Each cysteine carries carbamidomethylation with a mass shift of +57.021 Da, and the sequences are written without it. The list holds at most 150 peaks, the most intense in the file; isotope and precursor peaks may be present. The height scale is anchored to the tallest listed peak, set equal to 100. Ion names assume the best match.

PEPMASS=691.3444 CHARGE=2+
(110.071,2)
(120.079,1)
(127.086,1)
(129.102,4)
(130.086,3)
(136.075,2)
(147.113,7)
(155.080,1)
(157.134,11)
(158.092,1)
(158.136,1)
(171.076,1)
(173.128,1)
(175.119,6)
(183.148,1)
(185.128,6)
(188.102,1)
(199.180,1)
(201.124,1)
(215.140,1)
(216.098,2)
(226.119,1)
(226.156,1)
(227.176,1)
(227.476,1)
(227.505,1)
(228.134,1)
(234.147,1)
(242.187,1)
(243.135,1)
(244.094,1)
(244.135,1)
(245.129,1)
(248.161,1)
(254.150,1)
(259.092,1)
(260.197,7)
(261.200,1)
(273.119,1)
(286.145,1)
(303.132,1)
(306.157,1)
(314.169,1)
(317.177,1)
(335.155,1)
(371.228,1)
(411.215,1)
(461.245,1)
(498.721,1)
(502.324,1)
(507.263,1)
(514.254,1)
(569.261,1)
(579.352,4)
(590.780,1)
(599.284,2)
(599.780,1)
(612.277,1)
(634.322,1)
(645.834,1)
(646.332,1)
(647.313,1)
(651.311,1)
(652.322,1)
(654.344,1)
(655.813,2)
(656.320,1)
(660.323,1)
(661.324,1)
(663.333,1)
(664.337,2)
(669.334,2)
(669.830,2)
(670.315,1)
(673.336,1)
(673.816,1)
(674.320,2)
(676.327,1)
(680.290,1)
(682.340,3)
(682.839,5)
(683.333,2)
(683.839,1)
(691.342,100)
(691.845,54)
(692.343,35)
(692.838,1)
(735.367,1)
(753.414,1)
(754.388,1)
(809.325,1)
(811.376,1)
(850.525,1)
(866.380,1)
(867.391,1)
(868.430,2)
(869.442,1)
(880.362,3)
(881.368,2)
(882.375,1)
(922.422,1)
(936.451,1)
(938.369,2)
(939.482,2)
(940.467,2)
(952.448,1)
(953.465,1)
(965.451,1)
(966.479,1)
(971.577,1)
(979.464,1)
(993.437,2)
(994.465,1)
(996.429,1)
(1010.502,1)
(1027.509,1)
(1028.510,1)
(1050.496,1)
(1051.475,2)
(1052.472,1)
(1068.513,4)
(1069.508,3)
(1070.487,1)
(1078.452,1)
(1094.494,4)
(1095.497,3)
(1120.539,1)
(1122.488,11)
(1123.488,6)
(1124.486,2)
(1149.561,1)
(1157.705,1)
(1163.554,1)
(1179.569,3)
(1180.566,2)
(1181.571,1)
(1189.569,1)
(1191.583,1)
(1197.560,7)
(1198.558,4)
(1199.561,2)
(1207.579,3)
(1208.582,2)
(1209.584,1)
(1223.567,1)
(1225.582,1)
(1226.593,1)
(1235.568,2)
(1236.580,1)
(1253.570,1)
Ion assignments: 691.342 = p++ | 691.845 = p++ iso1 | 692.343 = p++ iso2 | 1122.488 = b(10) | 157.134 = a(2) | 1197.560 = y(10) | 147.113 = y(1) | 260.197 = y(2) | 1123.488 = b(10) iso1 | 185.128 = b(2) | 682.839 = p-NH3++ | 1198.558 = y(10) iso1 | 1094.494 = a(10) | 129.102 = y(1)-H2O | 1068.513 = y(9) | 1069.508 = y(9) iso1 | 682.340 = p-H2O++ | 1207.579 = a(11) | 880.362 = b(8) | 1095.497 = a(10) iso1 | 1179.569 = y(10)-H2O | 130.086 = y(1)-NH3 | 939.482 = y(8) | 1208.582 = a(11) iso1 | 216.098 = internal NT | 1124.486 = b(10) iso2 | 1235.568 = b(11) | 993.437 = b(9) | 1180.566 = y(10)-H2O iso1 | 868.430 = y(7) | 1051.475 = y(9)-NH3 | 881.368 = b(8) iso1 | 1199.561 = y(10) iso2 | 655.813 = y(11)++ | 599.284 = y(10)++ | 965.451 = a(9) | 1236.580 = b(11) iso1 | 188.102 = internal NT-CO | 647.313 = y(11)-NH3++ | 656.320 = y(11)++ iso1 | 1052.472 = y(9)-NH3 iso1 | 242.187 = y(2)-H2O | 1050.496 = y(9)-H2O | 461.245 = y(8)-H2O++ | 261.200 = y(2) iso1 | 158.136 = a(2) iso1 | 1209.584 = a(11) iso2 | 215.140 = internal LE-CO | 314.169 = b(3) | 259.092 = internal EE | 243.135 = internal LE | 754.388 = y(6) | 514.254 = b(5) | 882.375 = b(8) iso2 | 1181.571 = y(10)-H2O iso2 | 371.228 = y(3)-H2O | 502.324 = y(4) | 590.780 = y(10)-NH3++
Peptide: ALEEANTELELK, carrying a sodium ion in place of a proton (+21.982 Da) at an undetermined site (0.90)
Observed mass: 1380.674 Da

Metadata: Organism: Bos taurus. The sample: strain: Holstein; material: rumen epithelium. The peptides result from digestion with trypsin. The mass spectrometer used was Q Exactive HF, with HCD as the fragmentation method.